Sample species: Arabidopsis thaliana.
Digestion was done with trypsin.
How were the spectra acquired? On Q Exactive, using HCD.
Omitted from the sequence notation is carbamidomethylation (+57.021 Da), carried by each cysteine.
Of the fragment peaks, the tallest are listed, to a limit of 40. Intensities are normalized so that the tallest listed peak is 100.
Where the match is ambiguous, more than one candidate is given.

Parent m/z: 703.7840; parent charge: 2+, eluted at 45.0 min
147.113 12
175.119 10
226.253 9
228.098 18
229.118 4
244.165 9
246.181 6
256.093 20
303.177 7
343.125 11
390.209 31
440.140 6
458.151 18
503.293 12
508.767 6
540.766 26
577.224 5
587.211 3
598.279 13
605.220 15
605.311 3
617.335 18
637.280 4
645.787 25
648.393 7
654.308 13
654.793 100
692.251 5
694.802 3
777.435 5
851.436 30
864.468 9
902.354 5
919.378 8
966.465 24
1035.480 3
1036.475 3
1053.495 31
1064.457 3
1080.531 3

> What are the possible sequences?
{"GS[+79.9663]ESDFSNLSQR": "fairly confident, 95%"}

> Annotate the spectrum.
precursor-H3PO4²⁺ 654.793 | y3 390.209 | y9 1053.495 | y7 851.436 | y8 966.465 | b3-H3PO4 256.093 | b5-H3PO4 458.151 | y5 617.335 | b6-H3PO4 605.220 | y4 503.293 | b4-H3PO4 343.125 | y1 175.119 | b9-H3PO4 919.378 | y2 303.177 | b7-H3PO4 692.251 | y9-NH3 1036.475 | y9-H2O 1035.480

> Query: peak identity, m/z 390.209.
The identity of the m/z 390.209 peak is y3: the last 3 residues (SQR), charge 1+.

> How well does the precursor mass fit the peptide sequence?
Theoretical m/z = 703.7828, thus error = +1.7 ppm.